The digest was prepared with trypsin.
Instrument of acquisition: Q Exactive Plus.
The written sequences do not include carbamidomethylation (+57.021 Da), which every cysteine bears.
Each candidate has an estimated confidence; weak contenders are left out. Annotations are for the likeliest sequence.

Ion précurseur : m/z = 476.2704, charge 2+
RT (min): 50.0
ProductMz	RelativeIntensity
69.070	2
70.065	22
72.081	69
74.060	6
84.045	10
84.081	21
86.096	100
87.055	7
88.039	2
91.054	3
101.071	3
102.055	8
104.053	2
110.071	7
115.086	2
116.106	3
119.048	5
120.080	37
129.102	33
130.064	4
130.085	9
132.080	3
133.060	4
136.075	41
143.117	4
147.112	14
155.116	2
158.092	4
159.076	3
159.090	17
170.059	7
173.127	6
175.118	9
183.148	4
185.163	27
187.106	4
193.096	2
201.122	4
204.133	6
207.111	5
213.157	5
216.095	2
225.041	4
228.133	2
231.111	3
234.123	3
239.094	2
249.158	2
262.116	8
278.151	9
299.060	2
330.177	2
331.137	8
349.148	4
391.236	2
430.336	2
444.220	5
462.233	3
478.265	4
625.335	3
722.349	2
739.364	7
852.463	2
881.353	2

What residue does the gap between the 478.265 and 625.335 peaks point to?
The gap comes to 147.070. The residue that fits is phenylalanine (F), residue mass 147.068.

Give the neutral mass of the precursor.
Applying (m/z − 1.00728) × 2 yields 950.526 Da.

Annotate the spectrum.
147.112  y1 +K
278.151  y2 +M
391.236  y3 +I
478.265  y4 +S
625.335  y5 +F
852.463  y7 +LN
213.157  b2 +VL
129.102  y1-H2O
130.085  y1-NH3
722.349  y6-NH3
185.163  a2
173.127  internal-SI-CO
201.122  internal-SI
228.133  internal-LN
234.123  internal-NF-CO
262.116  internal-NF
331.137  internal-NFS-H2O
349.148  internal-NFS
462.233  internal-LNFS
72.081  immonium V
84.081  immonium K-NH3
86.096  immonium L/I
87.055  immonium N
104.053  immonium M
120.080  immonium F

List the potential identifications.
VLNFSIMK
Estimated confidence: secure, 99%